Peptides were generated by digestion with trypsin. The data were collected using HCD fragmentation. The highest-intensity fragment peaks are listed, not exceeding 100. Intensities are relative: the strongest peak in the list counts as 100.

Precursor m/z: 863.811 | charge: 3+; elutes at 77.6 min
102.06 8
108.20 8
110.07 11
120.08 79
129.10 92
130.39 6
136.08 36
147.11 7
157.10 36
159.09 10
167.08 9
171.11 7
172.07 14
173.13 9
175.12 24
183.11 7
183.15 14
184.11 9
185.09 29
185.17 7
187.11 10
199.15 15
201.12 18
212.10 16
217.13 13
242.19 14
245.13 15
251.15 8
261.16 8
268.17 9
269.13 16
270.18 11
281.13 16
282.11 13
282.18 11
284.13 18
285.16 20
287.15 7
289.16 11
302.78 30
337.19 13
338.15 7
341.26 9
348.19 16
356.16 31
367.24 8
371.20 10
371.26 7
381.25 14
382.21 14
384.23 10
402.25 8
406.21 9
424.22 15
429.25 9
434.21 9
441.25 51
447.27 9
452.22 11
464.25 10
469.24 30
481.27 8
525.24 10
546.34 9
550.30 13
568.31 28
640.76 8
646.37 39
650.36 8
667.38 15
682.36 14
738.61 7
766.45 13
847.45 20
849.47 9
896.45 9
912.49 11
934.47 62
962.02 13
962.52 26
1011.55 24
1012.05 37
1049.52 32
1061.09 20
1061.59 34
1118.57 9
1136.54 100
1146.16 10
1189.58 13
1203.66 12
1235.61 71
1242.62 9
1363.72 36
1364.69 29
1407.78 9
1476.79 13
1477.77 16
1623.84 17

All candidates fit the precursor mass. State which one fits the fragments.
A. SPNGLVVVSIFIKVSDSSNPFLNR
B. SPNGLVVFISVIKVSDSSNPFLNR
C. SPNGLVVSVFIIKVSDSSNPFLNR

A

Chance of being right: 99%
Peaks accounted for: immonium F at 120.08, a2 at 157.10, b2-H2O at 167.08, internal GL at 171.11, internal NG at 172.07, internal SI-CO at 173.13, y1 at 175.12, internal SI-H2O at 183.11, internal PN-CO at 184.11, b2 at 185.09, internal VS at 187.11, internal VV at 199.15, internal SI at 201.12, internal PN at 212.10, internal PF-CO at 217.13, internal IK at 242.19, internal PF at 245.13, internal IF at 261.16, internal PNG at 269.13, internal GLV at 270.18, b3-H2O at 281.13, b3-NH3 at 282.11, internal NGL at 285.16, y2 at 289.16, b4-H2O at 338.15, internal IKV at 341.26, internal SIF at 348.19, b4 at 356.16, internal PNGL at 382.21, internal NGLV at 384.23, y3 at 402.25, y7^2 at 424.22, a5 at 441.25, internal VSIF at 447.27, b5-NH3 at 452.22, b5 at 469.24, b6-H2O at 550.30, b6 at 568.31, y5 at 646.37, b7-NH3 at 650.36, b7 at 667.38, y12^2 at 682.36, b8 at 766.45, y7 at 847.45, y16^2 at 912.49, y8 at 934.47, y17^2 at 962.02, y17^2 iso1 at 962.52, y18^2 at 1011.55, b20-H2O^2 at 1012.05, y19^2 at 1061.09, y19^2 iso1 at 1061.59, y10 at 1136.54, y21^2 at 1146.16, y11 at 1235.61, y12 at 1363.72, y13 at 1476.79, y14 at 1623.84